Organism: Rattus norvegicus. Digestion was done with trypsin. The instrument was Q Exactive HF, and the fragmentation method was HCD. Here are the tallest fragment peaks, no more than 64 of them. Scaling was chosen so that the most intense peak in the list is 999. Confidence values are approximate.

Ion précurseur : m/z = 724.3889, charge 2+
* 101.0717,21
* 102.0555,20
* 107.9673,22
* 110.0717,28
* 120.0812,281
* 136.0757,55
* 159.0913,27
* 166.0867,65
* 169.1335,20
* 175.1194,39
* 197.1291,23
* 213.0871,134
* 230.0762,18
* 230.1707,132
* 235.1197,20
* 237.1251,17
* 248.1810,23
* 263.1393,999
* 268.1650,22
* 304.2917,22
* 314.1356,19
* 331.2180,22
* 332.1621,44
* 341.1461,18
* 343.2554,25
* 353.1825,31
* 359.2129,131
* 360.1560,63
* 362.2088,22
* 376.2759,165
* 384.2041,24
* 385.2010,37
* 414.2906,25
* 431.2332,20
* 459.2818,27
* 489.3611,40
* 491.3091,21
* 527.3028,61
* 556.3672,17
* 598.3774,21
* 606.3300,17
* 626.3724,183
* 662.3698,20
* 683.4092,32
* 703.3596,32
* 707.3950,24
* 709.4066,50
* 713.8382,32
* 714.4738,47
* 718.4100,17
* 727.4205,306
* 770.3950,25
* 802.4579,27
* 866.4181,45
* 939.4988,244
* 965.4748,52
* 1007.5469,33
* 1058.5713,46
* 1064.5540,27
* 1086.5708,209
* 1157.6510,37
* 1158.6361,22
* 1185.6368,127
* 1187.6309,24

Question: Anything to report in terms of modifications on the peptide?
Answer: Yes. Modification list: a TMT 6/10/11-plex tag on the N-terminus.

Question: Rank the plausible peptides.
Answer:
1. [TMT6plex]-EPAVTPDFVPF 99%

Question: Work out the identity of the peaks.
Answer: 166.0867 y1; 263.1393 y2; 362.2088 y3; 359.2129 b1; 527.3028 b3; 626.3724 b4; 727.4205 b5; 939.4988 b7; 1086.5708 b8; 1185.6368 b9; 709.4066 b5-H2O; 331.2180 a1; 598.3774 a4; 1058.5713 a8; 169.1335 VP-CO internal; 197.1291 VP internal; 213.0871 PD internal; 268.1650 PAV internal; 314.1356 TPD internal; 360.1560 PDF internal; 102.0555 Imm-E; 120.0812 Imm-F; 230.1707 cleaved tag